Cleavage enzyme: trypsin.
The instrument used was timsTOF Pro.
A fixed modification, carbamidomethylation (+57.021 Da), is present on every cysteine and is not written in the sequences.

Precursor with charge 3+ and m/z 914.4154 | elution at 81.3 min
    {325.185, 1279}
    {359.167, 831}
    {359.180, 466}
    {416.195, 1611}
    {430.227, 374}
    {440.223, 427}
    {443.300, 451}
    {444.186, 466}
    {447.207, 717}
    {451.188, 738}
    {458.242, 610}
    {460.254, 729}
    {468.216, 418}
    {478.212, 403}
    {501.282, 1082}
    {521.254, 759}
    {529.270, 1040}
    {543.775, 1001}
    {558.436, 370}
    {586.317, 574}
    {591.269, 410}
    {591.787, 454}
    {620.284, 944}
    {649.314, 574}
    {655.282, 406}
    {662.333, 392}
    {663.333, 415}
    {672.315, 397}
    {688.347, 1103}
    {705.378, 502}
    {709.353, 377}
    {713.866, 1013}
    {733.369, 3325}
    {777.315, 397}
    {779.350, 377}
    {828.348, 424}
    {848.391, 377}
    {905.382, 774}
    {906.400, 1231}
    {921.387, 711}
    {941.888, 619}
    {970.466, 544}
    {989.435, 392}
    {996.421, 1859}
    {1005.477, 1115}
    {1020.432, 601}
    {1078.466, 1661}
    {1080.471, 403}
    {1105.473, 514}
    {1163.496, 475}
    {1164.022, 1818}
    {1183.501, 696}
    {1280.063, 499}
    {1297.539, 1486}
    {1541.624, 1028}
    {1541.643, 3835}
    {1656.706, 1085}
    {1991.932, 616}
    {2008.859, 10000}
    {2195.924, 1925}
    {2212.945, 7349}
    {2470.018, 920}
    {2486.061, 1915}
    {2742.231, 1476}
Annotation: y4 591.27; y13 1541.64; y14++ 828.35; y18 2008.86; y19++ 1078.47; y20 2212.95; y22 2486.06; b4 416.20; b7 733.37; y18-NH3++ 996.42; y20-NH3 2195.92; a7 705.38; int. PANAN 468.22; int. CLGF 478.21
Suggested sequence: LAACLGFPANANPFNYDGAADFCHK
Chance of being right: 99%
Modifications: only the fixed ones
Intensity explained: 50%